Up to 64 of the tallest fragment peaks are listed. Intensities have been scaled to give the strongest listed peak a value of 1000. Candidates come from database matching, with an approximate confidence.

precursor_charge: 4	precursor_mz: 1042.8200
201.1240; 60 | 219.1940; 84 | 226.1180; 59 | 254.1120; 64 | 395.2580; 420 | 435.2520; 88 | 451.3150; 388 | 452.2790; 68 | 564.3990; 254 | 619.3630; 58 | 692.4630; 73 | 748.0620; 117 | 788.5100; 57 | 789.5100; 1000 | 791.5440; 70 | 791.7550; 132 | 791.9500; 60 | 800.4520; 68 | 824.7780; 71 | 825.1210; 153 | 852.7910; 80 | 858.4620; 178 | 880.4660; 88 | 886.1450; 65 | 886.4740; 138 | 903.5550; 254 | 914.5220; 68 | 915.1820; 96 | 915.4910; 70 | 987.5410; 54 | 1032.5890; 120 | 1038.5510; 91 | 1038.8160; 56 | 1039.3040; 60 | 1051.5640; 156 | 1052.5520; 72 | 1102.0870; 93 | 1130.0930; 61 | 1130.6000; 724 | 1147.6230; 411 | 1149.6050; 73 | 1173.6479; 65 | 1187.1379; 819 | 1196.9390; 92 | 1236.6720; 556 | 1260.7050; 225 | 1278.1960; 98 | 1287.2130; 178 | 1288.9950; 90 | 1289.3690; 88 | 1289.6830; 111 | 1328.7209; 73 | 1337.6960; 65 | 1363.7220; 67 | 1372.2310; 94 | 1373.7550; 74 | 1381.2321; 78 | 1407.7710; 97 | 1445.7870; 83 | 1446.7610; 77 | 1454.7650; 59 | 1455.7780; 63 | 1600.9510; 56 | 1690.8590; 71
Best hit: (itraq8)-TNVGFLLNVLSHPEFETGIVTTSFIDENPQLK(itraq8) - very high
Mods: an iTRAQ 8-plex tag on the N-terminus and an iTRAQ 8-plex tag on K32
Elemental formula: C176[13C]14H299N45[15N]2O57
Error: +3.7 ppm
Bonds covered: 16 of 31
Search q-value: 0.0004
Interpreted peaks: 451.3150 y1, 564.3990 y2, 692.4630 y3, 789.5100 y4, 395.2580 y4²⁺, 903.5550 y5, 452.2790 y5²⁺, 1032.5890 y6, 1147.6230 y7, 1260.7050 y8, 1407.7710 y9, 619.3630 b3, 800.4520 b12²⁺, 1051.5640 b16²⁺, 1102.0870 b17²⁺, 1130.6000 b18²⁺, 1187.1379 b19²⁺, 1236.6720 b20²⁺, 1381.2321 b23²⁺, 1454.7650 b24²⁺, 791.9500 b12-NH3²⁺, 1278.1960 b21-H2O²⁺, 1328.7209 b22-H2O²⁺, 1372.2310 b23-H2O²⁺, 1038.5510 p-NH3⁴⁺, 201.1240 internal LS, 226.1180 internal PQ

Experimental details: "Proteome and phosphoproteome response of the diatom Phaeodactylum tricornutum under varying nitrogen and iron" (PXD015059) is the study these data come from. Material from Phaeodactylum tricornutum was analysed. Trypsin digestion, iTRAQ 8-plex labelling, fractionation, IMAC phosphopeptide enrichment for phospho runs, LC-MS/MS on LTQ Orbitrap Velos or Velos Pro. Conditions of this sample: material: cells. Peptides were generated by digestion with trypsin. Run on LTQ Orbitrap Velos.